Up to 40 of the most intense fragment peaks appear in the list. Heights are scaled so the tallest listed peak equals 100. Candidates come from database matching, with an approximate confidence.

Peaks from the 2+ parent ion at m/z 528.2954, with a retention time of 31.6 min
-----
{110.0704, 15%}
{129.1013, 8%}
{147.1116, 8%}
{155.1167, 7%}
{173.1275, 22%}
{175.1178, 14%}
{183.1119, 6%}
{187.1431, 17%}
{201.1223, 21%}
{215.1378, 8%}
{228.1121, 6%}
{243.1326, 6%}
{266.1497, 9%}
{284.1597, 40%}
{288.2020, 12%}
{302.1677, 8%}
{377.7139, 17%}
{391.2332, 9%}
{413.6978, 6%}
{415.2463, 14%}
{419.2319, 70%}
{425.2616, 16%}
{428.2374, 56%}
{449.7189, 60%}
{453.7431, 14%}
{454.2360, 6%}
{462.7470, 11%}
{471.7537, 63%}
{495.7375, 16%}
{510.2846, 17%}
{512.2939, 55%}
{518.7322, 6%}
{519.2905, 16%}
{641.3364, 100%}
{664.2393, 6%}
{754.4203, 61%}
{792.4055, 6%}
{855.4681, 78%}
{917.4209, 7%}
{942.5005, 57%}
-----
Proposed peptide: LSTLESHLR
How sure: 0.99
PTMs: none
Error: -0.8 ppm
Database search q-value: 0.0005
Residues whose order the peaks leave open: none
Explained peaks: immonium H = 110.07, a2+ = 173.13, y1+ = 175.12, b2-H2O+ = 183.11, int(TL-CO) = 187.14, b2+ = 201.12, int(TL) = 215.14, int(LE) = 243.13, b3-H2O+ = 284.16, y2+ = 288.20, b3+ = 302.17, y6++ = 377.71, y7-H2O++ = 419.23, y3+ = 425.26, y7++ = 428.24, y8-H2O++ = 462.75, y8++ = 471.75, y4+ = 512.29, parent-H2O++ = 519.29, y5+ = 641.34, y6+ = 754.42, y7+ = 855.47, y8+ = 942.50

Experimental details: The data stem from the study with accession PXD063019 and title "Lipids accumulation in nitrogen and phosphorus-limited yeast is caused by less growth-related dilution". The study covers Yarrowia lipolytica and Rhodotorula toruloides. Sample details: strain: IFO0880; material: cells; method: label-free data-dependent acquisition, Orbitrap Fusion Lumos. Cleavage enzyme: trypsin. The data were collected using HCD fragmentation.